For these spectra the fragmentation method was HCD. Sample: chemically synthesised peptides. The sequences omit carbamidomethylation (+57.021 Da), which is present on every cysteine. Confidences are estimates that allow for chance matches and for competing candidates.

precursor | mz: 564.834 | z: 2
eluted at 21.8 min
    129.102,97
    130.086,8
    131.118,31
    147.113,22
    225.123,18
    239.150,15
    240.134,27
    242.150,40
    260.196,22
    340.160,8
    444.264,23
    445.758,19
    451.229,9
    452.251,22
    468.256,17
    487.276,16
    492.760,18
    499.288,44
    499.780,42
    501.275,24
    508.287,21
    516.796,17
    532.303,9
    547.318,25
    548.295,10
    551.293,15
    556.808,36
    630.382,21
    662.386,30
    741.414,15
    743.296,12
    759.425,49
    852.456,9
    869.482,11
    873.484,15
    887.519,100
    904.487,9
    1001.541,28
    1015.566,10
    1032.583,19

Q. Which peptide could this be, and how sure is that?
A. LQKEIQELK (prob. 99%)

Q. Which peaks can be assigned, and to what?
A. 887.519 -> y7 | 129.102 -> y1-H2O | 759.425 -> y6 | 499.288 -> b4 | 499.780 -> y8-NH3++ | 242.150 -> b2 | 444.264 -> y7++ | 147.113 -> y1 | 260.196 -> y2 | 630.382 -> y5 | 508.287 -> y8++ | 225.123 -> b2-NH3 | 741.414 -> y6-H2O | 130.086 -> y1-NH3

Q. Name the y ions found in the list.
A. y1, y2, y5, y6, y7 and y8.

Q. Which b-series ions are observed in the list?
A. b2 and b4.